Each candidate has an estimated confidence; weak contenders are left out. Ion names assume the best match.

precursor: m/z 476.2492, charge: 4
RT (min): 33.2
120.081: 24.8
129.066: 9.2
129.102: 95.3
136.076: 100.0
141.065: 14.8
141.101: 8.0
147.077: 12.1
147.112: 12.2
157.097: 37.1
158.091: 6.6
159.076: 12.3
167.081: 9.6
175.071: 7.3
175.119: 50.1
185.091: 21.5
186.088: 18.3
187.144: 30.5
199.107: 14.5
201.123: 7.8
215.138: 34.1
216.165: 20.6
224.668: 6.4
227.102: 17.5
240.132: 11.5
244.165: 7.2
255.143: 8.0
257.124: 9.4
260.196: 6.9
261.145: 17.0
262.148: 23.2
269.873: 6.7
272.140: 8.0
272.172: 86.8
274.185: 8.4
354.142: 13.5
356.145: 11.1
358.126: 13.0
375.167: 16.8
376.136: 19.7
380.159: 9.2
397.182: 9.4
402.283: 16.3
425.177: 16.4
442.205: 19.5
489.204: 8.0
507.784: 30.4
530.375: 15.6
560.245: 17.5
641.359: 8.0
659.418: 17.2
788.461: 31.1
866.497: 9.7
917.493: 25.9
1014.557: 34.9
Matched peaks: 136.076 Y immonium, 158.091 a3, 175.119 y1, 186.088 b3, 257.124 b4, 274.185 y2, 354.142 b5-NH3, 356.145 internal-PEE, 402.283 y3, 425.177 b6-NH3, 442.205 b6, 507.784 y8++, 530.375 y4, 659.418 y5, 788.461 y6, 917.493 y7, 1014.557 y8
Proposed sequence: GGAANAYVPSPEEEKKVR
Confidence in the match: near certain
Modifications: none | Molecular formula: C82H132N24O28 | Calculated mass: 1900.9643 Da | Matched intensity: 38% | Bond coverage: 11 of 17 | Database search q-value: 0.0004 | Precursor neutral mass: 1900.968 Da

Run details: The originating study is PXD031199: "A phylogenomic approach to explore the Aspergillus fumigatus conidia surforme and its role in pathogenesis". The sample: material: conidial surface peptides (trypsin shaving); medium: potato dextrose agar. Digestion protease: trypsin. The measurements were made on Q Exactive HF.